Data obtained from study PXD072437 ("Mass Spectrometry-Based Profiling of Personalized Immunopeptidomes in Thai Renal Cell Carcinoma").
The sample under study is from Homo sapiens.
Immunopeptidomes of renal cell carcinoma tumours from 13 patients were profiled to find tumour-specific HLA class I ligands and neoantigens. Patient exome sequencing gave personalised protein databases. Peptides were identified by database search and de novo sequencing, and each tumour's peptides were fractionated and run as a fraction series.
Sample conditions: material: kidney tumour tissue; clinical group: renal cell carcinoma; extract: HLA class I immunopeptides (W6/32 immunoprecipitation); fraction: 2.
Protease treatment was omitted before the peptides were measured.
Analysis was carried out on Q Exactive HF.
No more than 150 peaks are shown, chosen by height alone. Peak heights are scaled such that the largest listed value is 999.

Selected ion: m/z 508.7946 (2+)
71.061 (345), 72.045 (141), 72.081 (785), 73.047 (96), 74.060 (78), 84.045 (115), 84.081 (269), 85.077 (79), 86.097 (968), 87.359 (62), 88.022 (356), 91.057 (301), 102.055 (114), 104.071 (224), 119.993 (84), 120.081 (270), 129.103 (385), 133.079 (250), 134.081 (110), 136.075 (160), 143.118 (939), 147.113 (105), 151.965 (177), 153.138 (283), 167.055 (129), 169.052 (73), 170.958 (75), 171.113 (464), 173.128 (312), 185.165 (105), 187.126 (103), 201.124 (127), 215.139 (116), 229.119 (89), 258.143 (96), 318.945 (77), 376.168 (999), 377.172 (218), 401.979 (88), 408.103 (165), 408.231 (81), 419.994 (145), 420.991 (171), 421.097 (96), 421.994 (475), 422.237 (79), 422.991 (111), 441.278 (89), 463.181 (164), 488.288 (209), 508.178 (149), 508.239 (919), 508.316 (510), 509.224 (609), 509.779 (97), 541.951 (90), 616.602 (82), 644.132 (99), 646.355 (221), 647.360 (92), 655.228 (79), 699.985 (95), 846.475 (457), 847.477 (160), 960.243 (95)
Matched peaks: 72.081 [immonium V] | 74.060 [immonium T] | 84.081 [immonium K-NH3] | 86.097 [immonium L/I] | 129.103 [y1-H2O] | 143.118 [a2] | 147.113 [y1] | 171.113 [b2] | 258.143 [b3] | 488.288 [y4] | 646.355 [y6] | 647.360 [y6 13C] | 846.475 [y8] | 847.477 [y8 13C]
Possible peptides: {"AVSLGTPIMK": "probable, 95%"}
Elemental formula: C45H81N11O13S | Precursor mass error: +1.0 ppm | Observed mass: 1015.575 Da | Order not fixed by the main ion series: A1-V2, G5-T6, P7-M9